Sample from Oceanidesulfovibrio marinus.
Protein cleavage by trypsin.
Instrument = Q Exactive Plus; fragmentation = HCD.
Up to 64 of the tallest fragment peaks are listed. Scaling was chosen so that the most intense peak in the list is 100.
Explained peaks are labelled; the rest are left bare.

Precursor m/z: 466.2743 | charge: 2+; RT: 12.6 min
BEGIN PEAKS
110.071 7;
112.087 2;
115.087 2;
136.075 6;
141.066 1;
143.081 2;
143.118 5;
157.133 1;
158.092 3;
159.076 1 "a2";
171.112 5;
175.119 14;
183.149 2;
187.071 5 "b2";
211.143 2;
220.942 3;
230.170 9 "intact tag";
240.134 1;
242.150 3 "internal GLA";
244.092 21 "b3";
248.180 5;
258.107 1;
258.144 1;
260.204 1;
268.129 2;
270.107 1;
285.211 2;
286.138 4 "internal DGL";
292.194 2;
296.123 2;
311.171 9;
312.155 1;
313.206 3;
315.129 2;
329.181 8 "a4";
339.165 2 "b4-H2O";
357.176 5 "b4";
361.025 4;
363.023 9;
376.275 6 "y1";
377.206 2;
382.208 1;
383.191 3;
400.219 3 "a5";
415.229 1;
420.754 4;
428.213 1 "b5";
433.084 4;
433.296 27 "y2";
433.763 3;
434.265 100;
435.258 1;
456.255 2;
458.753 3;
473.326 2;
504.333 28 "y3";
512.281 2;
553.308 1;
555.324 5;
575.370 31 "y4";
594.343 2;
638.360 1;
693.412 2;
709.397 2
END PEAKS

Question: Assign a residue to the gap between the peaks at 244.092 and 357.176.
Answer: The spacing comes out at 113.084. That corresponds to leucine or isoleucine (L/I), residue mass 113.084.

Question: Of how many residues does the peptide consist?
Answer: 8 residues.

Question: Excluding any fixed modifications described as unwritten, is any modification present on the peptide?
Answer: Yes, specifically a TMT 6/10/11-plex tag on K8.

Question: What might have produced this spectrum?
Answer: ADGLAAGK[+229.1629], firm, 99%

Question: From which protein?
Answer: Phosphoribosylamine--glycine ligase (purD, A0ABX6NHR4), residues 144 to 151.

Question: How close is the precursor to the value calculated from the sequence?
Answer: The error is +0.3 ppm relative to the theoretical m/z of 466.2741.

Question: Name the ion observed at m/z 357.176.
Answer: m/z 357.176 is labelled b4, which refers to the first 4 residues (ADGL), charge 1+.